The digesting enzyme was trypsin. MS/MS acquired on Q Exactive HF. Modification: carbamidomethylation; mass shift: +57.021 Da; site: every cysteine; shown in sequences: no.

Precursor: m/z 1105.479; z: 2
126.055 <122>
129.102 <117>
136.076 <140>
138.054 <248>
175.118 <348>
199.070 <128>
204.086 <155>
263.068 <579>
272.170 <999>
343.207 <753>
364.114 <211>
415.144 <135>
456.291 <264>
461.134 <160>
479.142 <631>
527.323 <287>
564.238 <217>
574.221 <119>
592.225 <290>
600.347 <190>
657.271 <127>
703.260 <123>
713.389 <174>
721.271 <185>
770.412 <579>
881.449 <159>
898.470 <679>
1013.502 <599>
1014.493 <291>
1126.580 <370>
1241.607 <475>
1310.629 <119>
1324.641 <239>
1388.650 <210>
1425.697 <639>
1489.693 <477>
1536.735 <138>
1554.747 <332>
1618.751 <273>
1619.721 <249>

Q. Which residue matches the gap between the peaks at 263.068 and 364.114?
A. Gap: 101.046 | Match: threonine (T) | Residue mass: 101.048

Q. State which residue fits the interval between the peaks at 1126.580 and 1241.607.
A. For a gap of 115.027, the match is aspartate (D), with residue mass 115.027.

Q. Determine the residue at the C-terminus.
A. R = arginine.

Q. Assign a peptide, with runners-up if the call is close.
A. M[Oxidation]DTDLETM[Oxidation]DLDQGGEALAPR
Confidence: almost certain, 99%

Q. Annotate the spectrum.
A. 175.118 [y1], 199.070 [b2-CH4SO], 263.068 [b2], 272.170 [y2], 343.207 [y3], 364.114 [b3], 415.144 [b4-CH4SO], 456.291 [y4], 461.134 [b4-H2O], 479.142 [b4], 527.323 [y5], 574.221 [b5-H2O], 592.225 [b5], 657.271 [b6-CH4SO], 703.260 [b6-H2O], 713.389 [y7], 721.271 [b6], 770.412 [y8], 881.449 [y9-NH3], 898.470 [y9], 1013.502 [y10], 1126.580 [y11], 1241.607 [y12], 1324.641 [y13-CH4SO], 1388.650 [y13], 1425.697 [y14-CH4SO], 1489.693 [y14]

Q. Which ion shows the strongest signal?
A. At m/z 272.170: y2, corresponding to the last 2 residues (PR), charge 1+.

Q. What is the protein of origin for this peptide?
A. U5 small nuclear ribonucleoprotein 200 kDa helicase (SNRNP200, O75643), residues 387 to 406.

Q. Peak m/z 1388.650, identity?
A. m/z 1388.650 = y13; the last 13 residues (MDLDQGGEALAPR), charge 1+.